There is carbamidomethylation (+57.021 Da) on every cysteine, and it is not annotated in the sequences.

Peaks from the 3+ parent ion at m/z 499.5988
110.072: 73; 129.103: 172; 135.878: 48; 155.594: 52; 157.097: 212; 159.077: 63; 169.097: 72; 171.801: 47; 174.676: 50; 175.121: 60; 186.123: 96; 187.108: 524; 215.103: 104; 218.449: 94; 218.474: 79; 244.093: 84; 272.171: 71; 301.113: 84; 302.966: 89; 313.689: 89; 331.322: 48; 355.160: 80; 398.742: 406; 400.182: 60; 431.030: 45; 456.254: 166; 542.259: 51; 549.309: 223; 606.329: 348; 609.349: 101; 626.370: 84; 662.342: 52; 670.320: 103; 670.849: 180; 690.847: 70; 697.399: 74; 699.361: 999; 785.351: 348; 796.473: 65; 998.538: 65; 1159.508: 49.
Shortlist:
1. VGENVSDVAPTRPR | 0.99
Mods: none; Calculated mass: 1495.7743 Da; Precursor mass error: +0.2 ppm; Intensity explained: 76%; Cleavages seen: 11 of 13; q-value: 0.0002; From protein: Gamma-tubulin complex component 6 (TUBGCP6, Q96RT7); Species: Homo sapiens; Order not fixed by the main ion series: P10-R12
Peak annotations:
y13²⁺: 699.361
internal VS: 187.108
y7²⁺: 398.742
y11²⁺: 606.329
y10²⁺: 549.309
b2: 157.097
y12²⁺: 670.849
a2: 129.103
y8²⁺: 456.254
internal DV: 215.103
y5-NH3: 609.349
y5²⁺: 313.689
internal EN: 244.093
y5: 626.370
internal GEN: 301.113
y6: 697.399
internal AP: 169.097
y2: 272.171
y13-NH3²⁺: 690.847
y7: 796.473
y9: 998.538
y1: 175.121
b4: 400.182
y12-NH3²⁺: 662.342

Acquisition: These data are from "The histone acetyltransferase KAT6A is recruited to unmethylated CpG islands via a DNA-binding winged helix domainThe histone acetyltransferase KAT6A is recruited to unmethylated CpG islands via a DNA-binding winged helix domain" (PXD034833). The sample material stems from Homo sapiens. The sample: strain: HEK293; material: cells; extract: FLAG immunoprecipitation. Proteins were proteolysed with trypsin. Instrument: Q Exactive HF (fragmentation by HCD).